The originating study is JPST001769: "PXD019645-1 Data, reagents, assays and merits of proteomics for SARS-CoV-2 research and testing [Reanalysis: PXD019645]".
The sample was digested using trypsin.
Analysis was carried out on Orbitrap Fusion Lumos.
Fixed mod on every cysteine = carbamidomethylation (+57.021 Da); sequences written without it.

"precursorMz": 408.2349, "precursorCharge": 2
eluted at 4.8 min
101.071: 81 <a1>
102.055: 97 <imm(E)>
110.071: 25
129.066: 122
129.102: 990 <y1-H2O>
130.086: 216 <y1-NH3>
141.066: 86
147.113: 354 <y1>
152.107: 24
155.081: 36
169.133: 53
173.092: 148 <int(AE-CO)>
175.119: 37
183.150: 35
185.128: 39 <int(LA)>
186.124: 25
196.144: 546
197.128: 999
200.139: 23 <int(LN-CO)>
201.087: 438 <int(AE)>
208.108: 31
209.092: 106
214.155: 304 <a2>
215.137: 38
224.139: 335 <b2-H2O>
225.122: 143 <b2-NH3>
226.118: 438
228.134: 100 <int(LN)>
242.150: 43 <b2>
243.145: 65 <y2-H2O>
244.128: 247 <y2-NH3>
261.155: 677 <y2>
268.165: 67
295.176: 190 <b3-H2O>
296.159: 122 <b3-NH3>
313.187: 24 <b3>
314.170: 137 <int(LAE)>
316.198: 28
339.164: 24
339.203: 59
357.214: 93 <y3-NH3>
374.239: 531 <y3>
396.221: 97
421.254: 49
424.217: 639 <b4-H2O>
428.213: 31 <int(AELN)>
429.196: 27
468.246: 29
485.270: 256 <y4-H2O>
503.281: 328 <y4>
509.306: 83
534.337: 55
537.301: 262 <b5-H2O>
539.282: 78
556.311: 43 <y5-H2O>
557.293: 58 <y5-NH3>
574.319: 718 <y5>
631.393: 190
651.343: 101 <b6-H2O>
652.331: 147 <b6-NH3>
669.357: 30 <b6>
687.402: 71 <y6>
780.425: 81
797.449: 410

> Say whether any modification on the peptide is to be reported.
The answer is no.

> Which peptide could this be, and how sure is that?
QLAELNK
Confidence: 0.99
Not ruled out: none

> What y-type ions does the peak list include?
y1, y2, y3, y4, y5 and y6.